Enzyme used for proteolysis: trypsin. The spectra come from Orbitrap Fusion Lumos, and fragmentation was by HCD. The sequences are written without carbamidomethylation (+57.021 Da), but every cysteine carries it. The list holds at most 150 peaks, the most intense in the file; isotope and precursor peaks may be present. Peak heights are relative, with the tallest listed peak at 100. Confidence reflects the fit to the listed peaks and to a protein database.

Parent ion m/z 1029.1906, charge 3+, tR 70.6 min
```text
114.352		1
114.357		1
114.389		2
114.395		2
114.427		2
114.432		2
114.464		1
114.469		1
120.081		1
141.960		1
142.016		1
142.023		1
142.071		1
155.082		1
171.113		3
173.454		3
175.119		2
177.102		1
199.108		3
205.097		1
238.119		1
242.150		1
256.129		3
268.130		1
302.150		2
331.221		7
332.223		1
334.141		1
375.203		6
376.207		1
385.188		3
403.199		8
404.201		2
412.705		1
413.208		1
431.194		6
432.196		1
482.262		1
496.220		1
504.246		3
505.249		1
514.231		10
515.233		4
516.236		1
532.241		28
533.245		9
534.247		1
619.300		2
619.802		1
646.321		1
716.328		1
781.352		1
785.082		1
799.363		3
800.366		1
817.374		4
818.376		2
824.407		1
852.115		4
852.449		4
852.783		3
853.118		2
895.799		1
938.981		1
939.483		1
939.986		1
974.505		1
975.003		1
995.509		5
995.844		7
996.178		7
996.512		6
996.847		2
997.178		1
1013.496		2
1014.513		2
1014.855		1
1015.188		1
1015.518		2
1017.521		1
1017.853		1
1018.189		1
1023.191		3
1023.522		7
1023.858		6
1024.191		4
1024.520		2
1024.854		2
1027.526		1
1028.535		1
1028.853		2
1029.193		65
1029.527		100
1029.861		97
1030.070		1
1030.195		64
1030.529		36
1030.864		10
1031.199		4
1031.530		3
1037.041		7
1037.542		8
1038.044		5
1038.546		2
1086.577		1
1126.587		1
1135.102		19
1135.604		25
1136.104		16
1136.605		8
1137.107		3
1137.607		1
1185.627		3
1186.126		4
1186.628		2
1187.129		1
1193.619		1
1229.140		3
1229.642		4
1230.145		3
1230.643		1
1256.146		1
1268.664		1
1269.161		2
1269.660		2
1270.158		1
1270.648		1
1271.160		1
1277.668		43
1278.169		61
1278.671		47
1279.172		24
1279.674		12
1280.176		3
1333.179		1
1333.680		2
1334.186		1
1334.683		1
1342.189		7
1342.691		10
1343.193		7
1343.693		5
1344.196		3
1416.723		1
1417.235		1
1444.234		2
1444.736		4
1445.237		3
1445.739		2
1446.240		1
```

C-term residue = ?
Residue: arginine (R).

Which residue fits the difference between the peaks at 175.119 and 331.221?
A residue mass of 156.101, that of arginine (R), matches the observed gap of 156.102.

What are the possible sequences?
TPGFEPSTPVPVGGVILAEGNIEYNTDRR
ID confidence: confident, 99%

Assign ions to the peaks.
175.12 -> y1; 331.22 -> y2; 824.41 -> y6; 412.71 -> y6(2+); 619.30 -> y10(2+); 938.98 -> y17(2+); 1037.04 -> y19(2+); 1086.58 -> y20(2+); 1135.10 -> y21(2+); 1185.63 -> y22(2+); 1229.14 -> y23(2+); 1277.67 -> y24(2+); 1342.19 -> y25(2+); 1444.23 -> y27(2+); 995.51 -> y28(3+); 199.11 -> b2; 256.13 -> b3; 403.20 -> b4; 532.24 -> b5; 716.33 -> b7; 817.37 -> b8; 1013.50 -> b10; 1126.59 -> y21-NH3(2+); 1268.66 -> y24-H2O(2+); 1269.16 -> y24-NH3(2+); 1333.18 -> y25-H2O(2+); 1333.68 -> y25-NH3(2+); 238.12 -> b3-H2O; 385.19 -> b4-H2O; 514.23 -> b5-H2O; 799.36 -> b8-H2O; 171.11 -> a2; 375.20 -> a4; 504.25 -> a5; 1023.19 -> parent-H2O(3+); 1029.19 -> parent(3+); 155.08 -> int PG; 177.10 -> int GF-CO; 205.10 -> int GF; 302.15 -> int PGF; 334.14 -> int GFE; 431.19 -> int PGFE; 482.26 -> int PSTPV; 120.08 -> F immonium; 332.22 -> y2 M+1; 376.21 -> a4 M+1; 404.20 -> b4 M+1; 413.21 -> y6(2+) M+1; 432.20 -> int PGFE M+1; 505.25 -> a5 M+1; 515.23 -> b5-H2O M+1; 516.24 -> b5-H2O M+2; 533.25 -> b5 M+1; 534.25 -> b5 M+2; 619.80 -> y10(2+) M+1; 800.37 -> b8-H2O M+1; 818.38 -> b8 M+1; 939.48 -> y17(2+) M+1; 939.99 -> y17(2+) M+2; 995.84 -> y28(3+) M+1; 996.18 -> y28(3+) M+2; 996.51 -> y28(3+) M+3; 1023.52 -> parent-H2O(3+) M+1; 1023.86 -> parent-H2O(3+) M+2; 1024.19 -> parent-H2O(3+) M+3; 1029.53 -> parent(3+) M+1; 1029.86 -> parent(3+) M+2; 1030.20 -> parent(3+) M+3; 1037.54 -> y19(2+) M+1; 1038.04 -> y19(2+) M+2; 1038.55 -> y19(2+) M+3; 1135.60 -> y21(2+) M+1; 1136.10 -> y21(2+) M+2; 1136.61 -> y21(2+) M+3; 1186.13 -> y22(2+) M+1; 1186.63 -> y22(2+) M+2; 1187.13 -> y22(2+) M+3; 1229.64 -> y23(2+) M+1; 1230.15 -> y23(2+) M+2; 1230.64 -> y23(2+) M+3; 1269.66 -> y24-NH3(2+) M+1; 1270.16 -> y24-NH3(2+) M+2; 1278.17 -> y24(2+) M+1; 1278.67 -> y24(2+) M+2; 1279.17 -> y24(2+) M+3; 1334.19 -> y25-NH3(2+) M+1; 1334.68 -> y25-NH3(2+) M+2; 1342.69 -> y25(2+) M+1; 1343.19 -> y25(2+) M+2; 1343.69 -> y25(2+) M+3; 1444.74 -> y27(2+) M+1; 1445.24 -> y27(2+) M+2; 1445.74 -> y27(2+) M+3